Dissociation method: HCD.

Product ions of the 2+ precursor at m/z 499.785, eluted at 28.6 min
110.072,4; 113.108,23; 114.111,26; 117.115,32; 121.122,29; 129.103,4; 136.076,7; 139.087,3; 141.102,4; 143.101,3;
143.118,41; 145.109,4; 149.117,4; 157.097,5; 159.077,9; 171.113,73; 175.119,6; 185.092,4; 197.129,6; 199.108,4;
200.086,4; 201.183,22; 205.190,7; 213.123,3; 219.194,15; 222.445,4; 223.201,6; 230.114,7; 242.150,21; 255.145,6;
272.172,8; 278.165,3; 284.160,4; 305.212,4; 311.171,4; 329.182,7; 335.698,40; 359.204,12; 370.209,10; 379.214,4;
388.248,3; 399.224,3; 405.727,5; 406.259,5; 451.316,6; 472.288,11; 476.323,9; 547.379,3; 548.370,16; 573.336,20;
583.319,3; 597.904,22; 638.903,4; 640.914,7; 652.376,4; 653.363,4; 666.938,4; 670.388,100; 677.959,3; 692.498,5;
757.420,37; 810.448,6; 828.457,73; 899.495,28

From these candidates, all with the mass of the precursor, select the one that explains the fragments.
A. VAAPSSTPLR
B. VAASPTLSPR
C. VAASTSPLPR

Answer: B, VAASPTLSPR. Ion types: b and y; matched: 8 for A, 14 for B and 11 for C.

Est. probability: 99%
Interpreted peaks: 175.119 is y1, 272.172 is y2, 359.204 is y3, 472.288 is y4, 573.336 is y5, 670.388 is y6, 335.698 is y6++, 757.420 is y7, 379.214 is y7++, 828.457 is y8, 899.495 is y9, 171.113 is b2, 242.150 is b3, 329.182 is b4, 255.145 is y2-NH3, 278.165 is y5-H2O++, 652.376 is y6-H2O, 653.363 is y6-NH3, 370.209 is y7-H2O++, 810.448 is y8-H2O, 405.727 is y8-H2O++, 311.171 is b4-H2O, 143.118 is a2, 157.097 is internal-SP-CO, 159.077 is internal-AS, 185.092 is internal-SP, 199.108 is internal-PT, 230.114 is internal-AAS, 399.224 is internal-SPTL